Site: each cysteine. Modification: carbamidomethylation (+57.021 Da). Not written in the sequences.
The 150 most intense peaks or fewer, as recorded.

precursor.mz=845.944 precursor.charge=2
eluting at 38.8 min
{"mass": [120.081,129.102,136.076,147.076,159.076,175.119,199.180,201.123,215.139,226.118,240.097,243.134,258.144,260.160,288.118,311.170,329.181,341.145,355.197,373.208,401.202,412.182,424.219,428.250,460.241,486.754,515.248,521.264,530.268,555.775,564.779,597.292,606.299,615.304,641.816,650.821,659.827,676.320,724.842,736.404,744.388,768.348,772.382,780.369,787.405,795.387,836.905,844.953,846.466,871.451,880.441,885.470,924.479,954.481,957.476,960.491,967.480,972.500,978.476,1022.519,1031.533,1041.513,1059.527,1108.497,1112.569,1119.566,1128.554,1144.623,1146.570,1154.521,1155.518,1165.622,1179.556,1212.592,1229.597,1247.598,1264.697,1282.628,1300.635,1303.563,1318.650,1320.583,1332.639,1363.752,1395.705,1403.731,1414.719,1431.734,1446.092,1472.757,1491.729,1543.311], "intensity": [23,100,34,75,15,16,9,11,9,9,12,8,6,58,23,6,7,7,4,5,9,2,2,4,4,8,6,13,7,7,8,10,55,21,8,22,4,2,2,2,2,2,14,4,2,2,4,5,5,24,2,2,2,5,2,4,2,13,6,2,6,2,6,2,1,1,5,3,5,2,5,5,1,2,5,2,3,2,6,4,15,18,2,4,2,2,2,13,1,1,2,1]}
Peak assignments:
  147.076 y1 +Q
  260.160 y2 +I
  159.076 b2 +SA
  288.118 b3 +E
  401.202 b4 +L
  515.248 b5 +N
  772.382 b7 +KE
  871.451 b8 +V
  972.500 b9 +T
  486.754 b9 2+
  1059.527 b10 +S
  530.268 b10 2+
  1146.570 b11 +S
  1247.598 b12 +T
  1318.650 b13 +A
  659.827 b13 2+
  1431.734 b14 +L
  243.134 y2-NH3
  1031.533 y10-NH3
  954.481 b9-H2O
  1041.513 b10-H2O
  521.264 b10-H2O 2+
  1128.554 b11-H2O
  564.779 b11-H2O 2+
  1229.597 b12-H2O
  615.304 b12-H2O 2+
  1300.635 b13-H2O
  650.821 b13-H2O 2+
  1414.719 b14-NH3
  373.208 a4
  744.388 a7
  1403.731 a14
  201.123 int VT
  258.144 int KE
Peptide: SAELNKEVTSSTALIQ (99%)
Modifications: none | Matched intensity: 49% | Backbone bonds with an ion: 13 of 15 | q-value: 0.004 | Protein: IF rod domain-containing protein (KRT13, A0A3Q1LJB2) | Protein positions: 296-311 | Organism: Bos taurus | Precursor neutral mass: 1689.873 Da

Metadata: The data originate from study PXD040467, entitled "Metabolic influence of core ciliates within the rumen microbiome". The analysed material came from Bos taurus. Sample conditions: material: rumen fluid; extract: SDS lysate, in-gel tryptic digest. Digestion of the proteins employed trypsin. The instrument was Q Exactive HF.